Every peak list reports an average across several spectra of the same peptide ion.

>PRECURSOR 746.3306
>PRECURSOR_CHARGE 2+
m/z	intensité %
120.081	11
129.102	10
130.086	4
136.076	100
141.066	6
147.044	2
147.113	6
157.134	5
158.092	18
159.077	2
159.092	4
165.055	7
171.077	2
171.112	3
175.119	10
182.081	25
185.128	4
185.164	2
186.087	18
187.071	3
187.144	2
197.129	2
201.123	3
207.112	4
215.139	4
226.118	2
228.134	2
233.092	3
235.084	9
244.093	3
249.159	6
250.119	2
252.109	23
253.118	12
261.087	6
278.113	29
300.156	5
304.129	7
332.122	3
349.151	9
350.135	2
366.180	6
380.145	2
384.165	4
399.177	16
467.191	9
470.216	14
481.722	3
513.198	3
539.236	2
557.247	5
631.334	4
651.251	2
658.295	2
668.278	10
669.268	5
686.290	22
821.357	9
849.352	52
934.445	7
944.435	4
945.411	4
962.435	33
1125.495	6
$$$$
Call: NHFASEYIYNAY
Match confidence: 99%
PTMs: none | Formula: C70H90N16O21 | Share of listed intensity explained: 77% | From protein: Bifunctional aldehyde-alcohol dehydrogenase AdhE (adhE, P0A9Q7) | Protein positions: 69-80 | Species: Escherichia coli
Labelled peaks:
| m/z | ion |
|---|---|
| 182.081 | y1 |
| 253.118 | y2 |
| 252.109 | b2 |
| 399.177 | b3 |
| 470.216 | b4 |
| 557.247 | b5 |
| 686.290 | b6 |
| 849.352 | b7 |
| 962.435 | b8 |
| 481.722 | b8++ |
| 1125.495 | b9 |
| 349.151 | y3-H2O |
| 350.135 | y3-NH3 |
| 513.198 | y4-NH3 |
| 235.084 | b2-NH3 |
| 539.236 | b5-H2O |
| 668.278 | b6-H2O |
| 669.268 | b6-NH3 |
| 944.435 | b8-H2O |
| 945.411 | b8-NH3 |
| 658.295 | a6 |
| 821.357 | a7 |
| 934.445 | a8 |
| 141.066 | internal-AS-H2O |
| 158.092 | internal-NA-CO |
| 159.077 | internal-AS |
| 186.087 | internal-NA |
| 250.119 | internal-YN-CO |
| 278.113 | internal-YN |
| 380.145 | internal-SEY |
| 120.081 | imm F |
| 136.076 | imm Y |

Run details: The sample analysed here came from Escherichia coli. For these spectra the fragmentation method was HCD.